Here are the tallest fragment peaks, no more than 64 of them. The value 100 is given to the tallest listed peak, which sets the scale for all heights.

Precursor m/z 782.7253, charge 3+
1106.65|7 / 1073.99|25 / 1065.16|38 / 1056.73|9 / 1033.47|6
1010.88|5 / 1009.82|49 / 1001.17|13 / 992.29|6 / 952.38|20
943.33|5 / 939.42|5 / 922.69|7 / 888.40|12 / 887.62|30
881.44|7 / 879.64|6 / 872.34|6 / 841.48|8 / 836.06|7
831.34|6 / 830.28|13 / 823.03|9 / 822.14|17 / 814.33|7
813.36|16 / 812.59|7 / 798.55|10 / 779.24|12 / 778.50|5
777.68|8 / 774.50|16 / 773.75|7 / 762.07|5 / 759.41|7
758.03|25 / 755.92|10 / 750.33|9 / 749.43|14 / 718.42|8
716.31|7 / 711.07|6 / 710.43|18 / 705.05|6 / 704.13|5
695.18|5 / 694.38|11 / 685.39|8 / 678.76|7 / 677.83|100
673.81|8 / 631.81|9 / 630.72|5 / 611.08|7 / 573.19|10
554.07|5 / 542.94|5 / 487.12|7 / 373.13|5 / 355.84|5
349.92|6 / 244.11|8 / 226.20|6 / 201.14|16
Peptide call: SLQDEMQQQDEAIAKLNKEK, probability 0.99
Modified residues: none
Monoisotopic mass: 2345.1533 Da
Mass error: +0.3 ppm
Matched intensity: 29%
Backbone bonds with an ion: 8 of 19
From protein: Myosin-4 (unc-54, P02566)
Precursor neutral mass: 2345.154 Da
Matched peaks: 759.41 y6, 830.28 y7, 758.03 y13(2+), 822.14 y14(2+), 887.62 y15(2+), 952.38 y16(2+), 1009.82 y17(2+), 1073.99 y18(2+), 201.14 b2, 573.19 b5, 704.13 b6, 831.34 y7 M+1

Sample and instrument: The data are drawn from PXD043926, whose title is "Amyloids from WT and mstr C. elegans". This one is from Caenorhabditis elegans. Experimental condition: strain: N2; genotype: wild type; material: whole worms; time: young adult; extract: amyloid enrichment (water-recovered, NaCl-precipitated insoluble fraction). Protease used: trypsin. Spectra from Orbitrap Fusion Lumos, fragmentation method HCD. Low-resolution MS/MS; allow 0.5 m/z on fragment masses.